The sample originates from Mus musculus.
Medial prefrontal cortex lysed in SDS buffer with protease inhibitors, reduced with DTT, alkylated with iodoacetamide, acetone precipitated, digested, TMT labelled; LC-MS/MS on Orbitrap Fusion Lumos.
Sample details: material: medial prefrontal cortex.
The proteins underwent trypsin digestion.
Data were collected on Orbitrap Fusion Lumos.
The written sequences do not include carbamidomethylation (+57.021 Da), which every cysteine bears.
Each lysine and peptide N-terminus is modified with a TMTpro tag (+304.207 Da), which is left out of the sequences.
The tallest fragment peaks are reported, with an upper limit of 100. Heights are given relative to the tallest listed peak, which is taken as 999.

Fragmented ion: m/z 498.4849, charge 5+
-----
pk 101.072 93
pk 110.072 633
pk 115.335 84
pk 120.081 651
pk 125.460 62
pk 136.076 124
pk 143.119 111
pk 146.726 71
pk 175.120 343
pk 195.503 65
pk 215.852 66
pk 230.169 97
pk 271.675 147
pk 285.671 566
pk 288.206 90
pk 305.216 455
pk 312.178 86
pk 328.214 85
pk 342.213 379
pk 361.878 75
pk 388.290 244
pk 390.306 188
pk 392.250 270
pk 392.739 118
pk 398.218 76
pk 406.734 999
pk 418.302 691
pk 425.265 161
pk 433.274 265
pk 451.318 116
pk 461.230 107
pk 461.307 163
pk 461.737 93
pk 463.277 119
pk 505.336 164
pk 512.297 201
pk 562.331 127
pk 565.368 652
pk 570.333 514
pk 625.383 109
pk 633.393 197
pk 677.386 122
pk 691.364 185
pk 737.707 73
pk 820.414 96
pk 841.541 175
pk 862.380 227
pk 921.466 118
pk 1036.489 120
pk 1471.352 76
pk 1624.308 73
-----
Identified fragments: 110.072 H immonium; 120.081 F immonium; 175.120 y1; 288.206 y2; 305.216 cleaved tag; 390.306 a1; 418.302 b1; 425.265 y3; 461.230 y7++; 562.331 y4; 565.368 b2; 677.386 internal KED; 691.364 y5; 820.414 y6; 921.466 y7; 1036.489 y8
Peptide: IFVGGIKEDTEEHHLR, probability 50% / LFVGGIKEDTEEHHLR, probability 50%